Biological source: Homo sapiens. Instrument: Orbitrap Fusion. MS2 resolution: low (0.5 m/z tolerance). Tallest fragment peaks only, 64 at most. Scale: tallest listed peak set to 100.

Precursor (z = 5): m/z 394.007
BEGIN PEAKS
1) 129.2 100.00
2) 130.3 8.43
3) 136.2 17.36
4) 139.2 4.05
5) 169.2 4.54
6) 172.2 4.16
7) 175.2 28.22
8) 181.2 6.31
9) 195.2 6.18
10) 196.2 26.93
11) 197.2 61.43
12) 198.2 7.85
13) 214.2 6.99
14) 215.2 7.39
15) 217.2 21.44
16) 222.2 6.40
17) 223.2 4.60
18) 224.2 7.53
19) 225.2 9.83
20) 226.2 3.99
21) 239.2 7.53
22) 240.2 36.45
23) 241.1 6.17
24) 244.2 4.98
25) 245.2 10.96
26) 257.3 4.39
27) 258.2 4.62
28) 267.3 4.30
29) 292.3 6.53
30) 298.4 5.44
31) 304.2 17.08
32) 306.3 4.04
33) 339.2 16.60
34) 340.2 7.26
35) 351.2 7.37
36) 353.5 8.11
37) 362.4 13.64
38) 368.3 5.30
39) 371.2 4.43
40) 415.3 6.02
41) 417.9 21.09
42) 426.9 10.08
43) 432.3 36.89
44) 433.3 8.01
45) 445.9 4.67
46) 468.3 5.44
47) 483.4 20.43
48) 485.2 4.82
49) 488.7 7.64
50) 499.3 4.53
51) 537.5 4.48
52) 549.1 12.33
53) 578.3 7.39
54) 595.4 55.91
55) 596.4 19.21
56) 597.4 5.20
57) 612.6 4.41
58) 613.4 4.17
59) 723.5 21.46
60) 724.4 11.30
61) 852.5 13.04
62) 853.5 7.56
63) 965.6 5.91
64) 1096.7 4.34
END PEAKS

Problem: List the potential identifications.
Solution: LLLAS[Phospho]FKNEGAEPDLIR, 0.99

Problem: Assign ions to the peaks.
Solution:
  175.2 y1
  426.9 y8-H2O²⁺
  499.3 y4-NH3
  549.1 b9²⁺
  578.3 b5
  595.4 y5-H2O
  596.4 y5-H2O isotope
  852.5 y8-H2O

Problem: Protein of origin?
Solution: Syntaxin-8 (STX8, Q9UNK0), residues 92 to 108.

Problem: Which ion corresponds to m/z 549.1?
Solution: The peak at m/z 549.1 is b9²⁺: the first 9 residues (LLLASFKNE), charge 2+.

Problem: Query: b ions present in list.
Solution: b5 and b9.

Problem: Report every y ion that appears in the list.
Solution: y1.